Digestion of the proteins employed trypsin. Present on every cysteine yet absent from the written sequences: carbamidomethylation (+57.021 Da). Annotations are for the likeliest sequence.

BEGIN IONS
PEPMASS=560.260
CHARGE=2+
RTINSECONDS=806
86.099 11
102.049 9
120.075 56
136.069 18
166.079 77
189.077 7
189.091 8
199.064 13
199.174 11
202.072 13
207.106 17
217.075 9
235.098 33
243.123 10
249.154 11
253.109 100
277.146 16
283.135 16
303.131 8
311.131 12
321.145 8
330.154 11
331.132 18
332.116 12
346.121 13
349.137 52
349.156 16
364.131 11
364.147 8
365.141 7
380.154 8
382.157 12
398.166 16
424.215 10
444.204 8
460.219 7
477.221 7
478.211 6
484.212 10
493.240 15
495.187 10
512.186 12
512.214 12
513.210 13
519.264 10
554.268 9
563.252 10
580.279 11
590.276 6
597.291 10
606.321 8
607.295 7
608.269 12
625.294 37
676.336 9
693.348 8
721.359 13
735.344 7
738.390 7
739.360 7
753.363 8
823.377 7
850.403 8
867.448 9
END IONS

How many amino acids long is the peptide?
9 residues.

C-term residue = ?
That is phenylalanine (F).

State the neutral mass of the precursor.
1118.505 Da, which is the difference m/z − 1.00728 multiplied by 2.

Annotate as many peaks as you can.
253.109 is y2; 382.157 is y3; 349.156 is b3; 512.214 is b4; 625.294 is b5; 738.390 is b6; 867.448 is b7; 364.147 is y3-H2O; 477.221 is y4-H2O; 753.363 is y6-H2O; 331.132 is b3-H2O; 332.116 is b3-NH3; 495.187 is b4-NH3; 607.295 is b5-H2O; 608.269 is b5-NH3; 721.359 is b6-NH3; 850.403 is b7-NH3; 321.145 is a3; 484.212 is a4; 398.166 is internal-SFY; 86.099 is imm(L/I)

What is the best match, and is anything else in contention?
NSFYLLESF
Match probability: 99%
Lower-ranked matches: n/a